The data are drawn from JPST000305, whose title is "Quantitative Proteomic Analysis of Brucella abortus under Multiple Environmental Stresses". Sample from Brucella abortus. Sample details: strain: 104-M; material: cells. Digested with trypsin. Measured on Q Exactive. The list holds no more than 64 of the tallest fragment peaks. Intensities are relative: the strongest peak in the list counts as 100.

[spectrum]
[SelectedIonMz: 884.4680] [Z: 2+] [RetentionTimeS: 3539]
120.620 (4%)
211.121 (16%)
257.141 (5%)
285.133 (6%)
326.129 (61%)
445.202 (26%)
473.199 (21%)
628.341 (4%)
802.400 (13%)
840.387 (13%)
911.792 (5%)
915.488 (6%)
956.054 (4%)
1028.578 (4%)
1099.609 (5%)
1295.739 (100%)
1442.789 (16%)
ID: MGHFPVALIGEQAELR
Posterior probability: 90%
Modifications: none
Calculated mass: 1766.9138 Da
Explained intensity: 85%
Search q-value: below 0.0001
Protein match: NADH-quinone oxidoreductase (nuoG, Q57DU5)
Location: 401-416
Species: Brucella abortus
Peak assignments: y12 at 1295.739 | b3 at 326.129 | a4 at 445.202 | b4 at 473.199 | y13 at 1442.789 | y7 at 802.400 | y8 at 915.488 | internal HF at 285.133 | y10 at 1099.609 | internal HF-CO at 257.141 | y9 at 1028.578